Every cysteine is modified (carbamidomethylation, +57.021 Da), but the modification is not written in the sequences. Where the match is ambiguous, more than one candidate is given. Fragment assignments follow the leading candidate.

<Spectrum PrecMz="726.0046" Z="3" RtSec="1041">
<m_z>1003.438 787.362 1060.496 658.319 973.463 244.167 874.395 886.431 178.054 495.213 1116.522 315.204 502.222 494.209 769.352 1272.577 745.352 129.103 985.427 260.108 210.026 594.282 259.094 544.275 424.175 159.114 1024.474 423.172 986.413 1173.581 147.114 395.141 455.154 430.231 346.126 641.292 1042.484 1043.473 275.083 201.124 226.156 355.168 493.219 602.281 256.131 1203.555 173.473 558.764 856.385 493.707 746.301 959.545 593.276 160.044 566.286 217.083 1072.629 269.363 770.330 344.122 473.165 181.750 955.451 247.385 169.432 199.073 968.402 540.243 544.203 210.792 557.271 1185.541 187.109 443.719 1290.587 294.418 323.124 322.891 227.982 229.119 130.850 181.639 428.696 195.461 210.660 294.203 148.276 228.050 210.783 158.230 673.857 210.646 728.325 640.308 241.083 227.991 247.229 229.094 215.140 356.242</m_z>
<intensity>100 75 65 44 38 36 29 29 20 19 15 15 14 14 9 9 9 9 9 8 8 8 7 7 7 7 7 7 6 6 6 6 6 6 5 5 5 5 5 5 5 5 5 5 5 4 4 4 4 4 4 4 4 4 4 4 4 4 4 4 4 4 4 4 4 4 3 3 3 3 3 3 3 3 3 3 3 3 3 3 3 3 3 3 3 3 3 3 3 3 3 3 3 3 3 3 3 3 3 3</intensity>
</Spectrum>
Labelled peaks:
- 147.114: y1+ +K
- 244.167: y2+ +P
- 315.204: y3+ +A
- 430.231: y4+ +D
- 544.275: y5+ +N
- 787.362: y7+ +EN
- 886.431: y8+ +V
- 443.719: y8++
- 973.463: y9+ +S
- 1060.496: y10+ +S
- 1173.581: y11+ +I
- 557.271: b5+
- 658.319: b6+ +T
- 745.352: b7+ +S
- 874.395: b8+ +E
- 1003.438: b9+ +E
- 502.222: b9++
- 1116.522: b10+ +I
- 558.764: b10++
- 1203.555: b11+ +S
- 602.281: b11++
- 1290.587: b12+ +S
- 129.103: y1-H2O+
- 226.156: y2-H2O+
- 769.352: y7-H2O+
- 770.330: y7-NH3+
- 955.451: y9-H2O+
- 1042.484: y10-H2O+
- 1043.473: y10-NH3+
- 540.243: b5-NH3+
- 640.308: b6-H2O+
- 641.292: b6-NH3+
- 728.325: b7-NH3+
- 856.385: b8-H2O+
- 428.696: b8-H2O++
- 985.427: b9-H2O+
- 986.413: b9-NH3+
- 493.219: b9-H2O++
- 493.707: b9-NH3++
- 1185.541: b11-H2O+
- 593.276: b11-H2O++
- 1272.577: b12-H2O+
- 159.114: internal-SV-CO
- 187.109: internal-SV
- 199.073: internal-SE-H2O
- 201.124: internal-IS
- 217.083: internal-SE
- 229.094: internal-NN
- 229.119: internal-VE
- 241.083: internal-EE-H2O
- 259.094: internal-EE
- 344.122: internal-NND
- 346.126: internal-SEE
- 473.165: internal-ENND
Candidate peptides: {"KEANNTSEEISSVENNDAPK": "firm"}
Elemental formula: C87H142N26O39 | Theoretical neutral mass: 2174.9927 Da | Error: -0.4 ppm | Intensity explained: 75% | Bond coverage: 14 of 19 | From protein: Putative VacJ lipoprotein (vacJ, Q1Q2A2) | Protein's organism: Kuenenia stuttgartiensis | Observed mass: 2174.992 Da | Order taken from the database: K1-N5, E14-N15

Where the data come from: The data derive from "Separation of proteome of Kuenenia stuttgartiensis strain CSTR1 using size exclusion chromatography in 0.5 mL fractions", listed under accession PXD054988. Source species: Candidatus Kuenenia stuttgartensis. The digesting enzyme was trypsin. Instrument: Orbitrap Fusion, HCD.